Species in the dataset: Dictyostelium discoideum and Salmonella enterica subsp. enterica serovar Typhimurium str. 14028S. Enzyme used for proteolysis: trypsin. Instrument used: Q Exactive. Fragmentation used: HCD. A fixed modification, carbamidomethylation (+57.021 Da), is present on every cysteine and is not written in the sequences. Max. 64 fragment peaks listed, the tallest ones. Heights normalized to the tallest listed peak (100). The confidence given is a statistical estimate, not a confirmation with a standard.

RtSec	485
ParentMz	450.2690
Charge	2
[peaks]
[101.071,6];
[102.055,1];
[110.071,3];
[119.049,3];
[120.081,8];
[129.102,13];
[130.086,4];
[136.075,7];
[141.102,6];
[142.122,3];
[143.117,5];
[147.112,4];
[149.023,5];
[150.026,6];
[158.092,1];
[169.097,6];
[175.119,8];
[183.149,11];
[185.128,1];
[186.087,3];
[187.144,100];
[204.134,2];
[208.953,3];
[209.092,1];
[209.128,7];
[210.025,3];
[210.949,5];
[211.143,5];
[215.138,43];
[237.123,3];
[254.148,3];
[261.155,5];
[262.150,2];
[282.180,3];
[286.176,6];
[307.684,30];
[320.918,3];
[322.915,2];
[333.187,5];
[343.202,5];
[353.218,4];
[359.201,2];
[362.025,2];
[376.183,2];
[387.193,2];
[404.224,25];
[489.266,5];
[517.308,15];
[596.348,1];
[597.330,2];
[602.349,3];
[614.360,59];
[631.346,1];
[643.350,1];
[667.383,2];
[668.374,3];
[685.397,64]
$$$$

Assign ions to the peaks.
175.119 is y1 | 262.150 is y2 | 333.187 is y3 | 404.224 is y4 | 517.308 is y5 | 614.360 is y6 | 307.684 is y6 2+ | 685.397 is y7 | 343.202 is y7 2+ | 215.138 is b2 | 286.176 is b3 | 158.092 is y1-NH3 | 387.193 is y4-NH3 | 596.348 is y6-H2O | 597.330 is y6-NH3 | 667.383 is y7-H2O | 668.374 is y7-NH3 | 187.144 is a2 | 141.102 is AP-CO internal | 169.097 is AP internal | 183.149 is PI-CO internal | 185.128 is IA internal | 211.143 is PI internal | 282.180 is IAP internal | 353.218 is APIA internal

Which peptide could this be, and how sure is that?
- TIAPIAASR (99%)

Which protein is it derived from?
Peroxisomal multifunctional enzyme A (mfeA, Q9NKW1, Dictyostelium discoideum), residues 189 to 197.

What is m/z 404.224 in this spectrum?
m/z 404.224 corresponds to y4, i.e. the last 4 residues (AASR), charge 1+.

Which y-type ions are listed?
y1, y2, y3, y4, y5, y6 and y7.

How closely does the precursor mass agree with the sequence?
The m/z calculates to 450.2691, so the error is -0.2 ppm.